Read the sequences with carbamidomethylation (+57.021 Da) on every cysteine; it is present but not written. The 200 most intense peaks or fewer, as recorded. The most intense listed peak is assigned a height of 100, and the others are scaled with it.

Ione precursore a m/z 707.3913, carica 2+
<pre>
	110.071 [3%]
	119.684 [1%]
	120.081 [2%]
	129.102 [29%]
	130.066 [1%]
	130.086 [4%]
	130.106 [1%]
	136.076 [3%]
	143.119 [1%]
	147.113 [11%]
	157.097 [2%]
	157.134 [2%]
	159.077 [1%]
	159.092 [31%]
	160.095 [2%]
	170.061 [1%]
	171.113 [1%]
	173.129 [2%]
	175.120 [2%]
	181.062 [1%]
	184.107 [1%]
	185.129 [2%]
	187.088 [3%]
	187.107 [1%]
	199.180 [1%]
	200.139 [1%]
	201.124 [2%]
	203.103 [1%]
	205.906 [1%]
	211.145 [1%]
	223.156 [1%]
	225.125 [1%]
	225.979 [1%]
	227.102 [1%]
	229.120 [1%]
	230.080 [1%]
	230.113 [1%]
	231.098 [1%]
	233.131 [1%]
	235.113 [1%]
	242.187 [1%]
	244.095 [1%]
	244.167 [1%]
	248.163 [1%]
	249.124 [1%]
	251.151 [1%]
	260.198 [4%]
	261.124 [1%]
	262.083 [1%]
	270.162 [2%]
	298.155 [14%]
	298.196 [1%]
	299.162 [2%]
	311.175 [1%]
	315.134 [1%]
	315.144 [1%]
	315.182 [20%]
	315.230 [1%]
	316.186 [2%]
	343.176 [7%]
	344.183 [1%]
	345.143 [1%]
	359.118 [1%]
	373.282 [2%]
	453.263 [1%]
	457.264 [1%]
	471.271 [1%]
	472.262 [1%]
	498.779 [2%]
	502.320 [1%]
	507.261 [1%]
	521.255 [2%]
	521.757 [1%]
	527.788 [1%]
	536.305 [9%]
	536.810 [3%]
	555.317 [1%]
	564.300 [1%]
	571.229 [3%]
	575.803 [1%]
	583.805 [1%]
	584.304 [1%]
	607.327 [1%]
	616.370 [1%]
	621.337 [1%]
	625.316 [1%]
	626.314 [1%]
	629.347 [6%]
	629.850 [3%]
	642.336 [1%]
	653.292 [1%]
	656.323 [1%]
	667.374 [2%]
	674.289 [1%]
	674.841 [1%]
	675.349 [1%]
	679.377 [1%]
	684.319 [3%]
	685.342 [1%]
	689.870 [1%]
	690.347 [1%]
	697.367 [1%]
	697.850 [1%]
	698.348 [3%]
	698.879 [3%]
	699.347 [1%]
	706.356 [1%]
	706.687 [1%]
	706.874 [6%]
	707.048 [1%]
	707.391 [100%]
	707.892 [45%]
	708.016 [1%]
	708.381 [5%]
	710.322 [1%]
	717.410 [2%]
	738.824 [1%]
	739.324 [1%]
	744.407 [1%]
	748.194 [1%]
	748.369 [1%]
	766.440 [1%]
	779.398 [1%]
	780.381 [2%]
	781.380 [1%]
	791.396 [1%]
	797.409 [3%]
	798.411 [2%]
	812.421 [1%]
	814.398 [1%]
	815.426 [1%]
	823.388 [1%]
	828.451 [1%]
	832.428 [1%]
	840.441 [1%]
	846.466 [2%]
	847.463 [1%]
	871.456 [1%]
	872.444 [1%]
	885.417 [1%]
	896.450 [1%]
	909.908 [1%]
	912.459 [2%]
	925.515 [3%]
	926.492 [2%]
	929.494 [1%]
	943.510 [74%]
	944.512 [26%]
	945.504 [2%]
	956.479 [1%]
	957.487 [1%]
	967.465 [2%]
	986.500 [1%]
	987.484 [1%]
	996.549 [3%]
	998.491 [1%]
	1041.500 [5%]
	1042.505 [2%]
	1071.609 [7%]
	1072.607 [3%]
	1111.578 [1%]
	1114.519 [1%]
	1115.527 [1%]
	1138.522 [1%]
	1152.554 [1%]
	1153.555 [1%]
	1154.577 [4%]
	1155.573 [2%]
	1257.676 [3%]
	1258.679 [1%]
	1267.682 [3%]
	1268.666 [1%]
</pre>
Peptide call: GVWKPETNELLK, 0.99
Modified residues: none
Formula: C65H104N16O19
Mass error: +1.2 ppm
Bonds covered: 10 of 11
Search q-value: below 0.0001
Order not fixed by the main ion series: G1-V2
Peak labels: a2 129.102 | y1-17 130.086 | a2+i 130.106 | y1 147.113 | b2 157.097 | imm. W 159.092 | imm. W+i 160.095 | int ET-28 203.103 | int PE 227.102 | int ET 231.098 | y2-18 242.187 | y2 260.198 | a3 315.182 | a3+i 316.186 | b3 343.176 | b3+i 344.183 | int ETN 345.143 | y3 373.282 | b4-18 453.263 | b4 471.271 | y8(2+) 472.262 | y4 502.320 | b9(2+) 521.255 | b9(2+)+i 521.757 | y9-17(2+) 527.788 | y9(2+) 536.305 | y9(2+)+i 536.810 | y5 616.370 | y10(2+) 629.347 | y10(2+)+i 629.850 | int PETNEL 684.319 | b6 697.367 | prec-17(2+) 698.879 | prec(2+) 707.391 | prec(2+)+i 707.892 | y6 717.410 | y7-18 828.451 | y7 846.466 | y7+i 847.463 | b8 912.459 | y8-18 925.515 | y8-17 926.492 | y8 943.510 | y8+i 944.512 | b9 1041.500 | b9+i 1042.505 | y9 1071.609 | y9+i 1072.607 | b10 1154.577 | b10+i 1155.573 | y10 1257.676 | y10+i 1258.679 | b11 1267.682

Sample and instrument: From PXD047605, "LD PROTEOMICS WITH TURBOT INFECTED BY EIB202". This one is from Scophthalmus maximus. The proteins had been digested by trypsin. Mass spectrometer: Q Exactive HF. Fragmentation method: HCD.